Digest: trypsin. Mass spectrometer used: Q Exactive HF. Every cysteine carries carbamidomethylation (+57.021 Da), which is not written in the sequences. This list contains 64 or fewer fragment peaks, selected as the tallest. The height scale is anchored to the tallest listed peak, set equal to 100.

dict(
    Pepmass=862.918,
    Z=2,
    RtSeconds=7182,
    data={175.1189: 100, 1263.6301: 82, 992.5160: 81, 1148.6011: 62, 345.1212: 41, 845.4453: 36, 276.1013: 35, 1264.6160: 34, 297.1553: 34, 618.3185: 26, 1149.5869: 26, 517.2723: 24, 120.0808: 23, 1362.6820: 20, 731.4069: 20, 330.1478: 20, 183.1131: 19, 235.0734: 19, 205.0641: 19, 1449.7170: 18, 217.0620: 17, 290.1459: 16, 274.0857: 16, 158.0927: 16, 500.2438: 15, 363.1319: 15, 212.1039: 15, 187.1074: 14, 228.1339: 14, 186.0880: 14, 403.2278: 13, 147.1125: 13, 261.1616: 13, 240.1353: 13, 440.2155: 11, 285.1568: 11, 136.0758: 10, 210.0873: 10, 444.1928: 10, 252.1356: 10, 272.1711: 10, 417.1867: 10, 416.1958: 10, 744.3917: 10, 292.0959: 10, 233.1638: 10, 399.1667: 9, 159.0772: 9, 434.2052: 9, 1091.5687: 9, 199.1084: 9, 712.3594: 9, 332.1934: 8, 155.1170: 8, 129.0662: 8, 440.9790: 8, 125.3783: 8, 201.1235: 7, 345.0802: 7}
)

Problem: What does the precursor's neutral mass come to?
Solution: M = (m/z − 1.00728) × 2 = 1723.821 Da.

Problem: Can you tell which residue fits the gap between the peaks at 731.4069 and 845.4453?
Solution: Observed 114.0384, residue mass 114.0429, matched to asparagine (N).

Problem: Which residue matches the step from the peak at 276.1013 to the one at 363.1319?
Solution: For a gap of 87.0306, the match is serine (S), with residue mass 87.0320.

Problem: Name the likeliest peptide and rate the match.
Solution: AGM(+15.99)SVDGVFNLTNIDR
Conf.: 99%
Other candidates: -

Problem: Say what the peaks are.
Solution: [(120.0808, "imm F"), (129.0662, "b2"), (158.0927, "y1-NH3"), (175.1189, "y1"), (187.1074, "int. SV"), (205.0641, "int. GM(+15.99)"), (212.1039, "b3-CH4SO"), (217.0620, "int. M(+15.99)S-H2O"), (228.1339, "int. NL"), (235.0734, "int. M(+15.99)S"), (274.0857, "int. GM(+15.99)S-H2O"), (276.1013, "b3"), (290.1459, "y2"), (292.0959, "int. GM(+15.99)S"), (345.1212, "b4-H2O"), (363.1319, "b4"), (403.2278, "y3"), (444.1928, "b5-H2O"), (500.2438, "y4-NH3"), (517.2723, "y4"), (618.3185, "y5"), (731.4069, "y6"), (845.4453, "y7"), (992.5160, "y8"), (1091.5687, "y9"), (1148.6011, "y10"), (1263.6301, "y11"), (1362.6820, "y12"), (1449.7170, "y13")]

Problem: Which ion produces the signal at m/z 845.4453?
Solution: You are looking at y7 at m/z 845.4453, which corresponds to the last 7 residues (NLTNIDR), charge 1+.

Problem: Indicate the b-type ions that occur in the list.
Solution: b2, b3 and b4.

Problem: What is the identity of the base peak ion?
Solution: Identity of m/z 175.1189: y1 - the last residue (R), charge 1+.

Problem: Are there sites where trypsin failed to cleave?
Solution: No missed cleavages.